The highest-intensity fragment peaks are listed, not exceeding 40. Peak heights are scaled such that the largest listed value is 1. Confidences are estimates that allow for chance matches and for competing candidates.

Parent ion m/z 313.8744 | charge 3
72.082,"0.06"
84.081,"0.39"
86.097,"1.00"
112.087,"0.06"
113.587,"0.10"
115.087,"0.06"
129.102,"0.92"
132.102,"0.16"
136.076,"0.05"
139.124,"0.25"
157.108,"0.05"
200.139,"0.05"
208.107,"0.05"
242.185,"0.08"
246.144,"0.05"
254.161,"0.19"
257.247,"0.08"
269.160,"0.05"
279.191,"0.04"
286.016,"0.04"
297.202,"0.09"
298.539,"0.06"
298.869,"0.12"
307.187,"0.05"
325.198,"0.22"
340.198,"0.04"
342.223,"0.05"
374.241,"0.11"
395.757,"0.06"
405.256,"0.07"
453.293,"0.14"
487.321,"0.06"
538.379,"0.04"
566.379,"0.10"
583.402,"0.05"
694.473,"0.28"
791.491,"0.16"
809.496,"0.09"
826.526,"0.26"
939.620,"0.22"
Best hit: RPAKLKNL
P(correct): 0.99
Alternative assignments: nothing close
Calculated monoisotopic mass: 938.6025 Da | Explained intensity: 55% | Cleavages seen: 6 of 7 | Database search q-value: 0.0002 | Protein: 2'-5'-oligoadenylate synthase 3 (OAS3, Q9Y6K5) | Species: Homo sapiens | Precursor neutral mass: 938.601 Da | Residues whose order the peaks leave open: R1-P2
Labelled peaks: 84.081 imm K-NH3, 86.097 imm L/I, 112.087 imm R-NH3, 132.102 y_1, 200.139 AK internal, 242.185 KL internal, 246.144 y_2, 254.161 b_2, 297.202 a_3, 307.187 b_3-H2O, 325.198 b_3, 374.241 y_3, 395.757 b_7-H2O++, 453.293 b_4, 487.321 y_4, 538.379 a_5, 566.379 b_5, 694.473 b_6, 791.491 b_7-NH3

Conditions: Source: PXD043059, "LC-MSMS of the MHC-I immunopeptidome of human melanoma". organism=Homo sapiens. Sample details: extract: MHC class I immunoprecipitated peptides. Undigested sample; no protease applied. Spectra from orbitrap.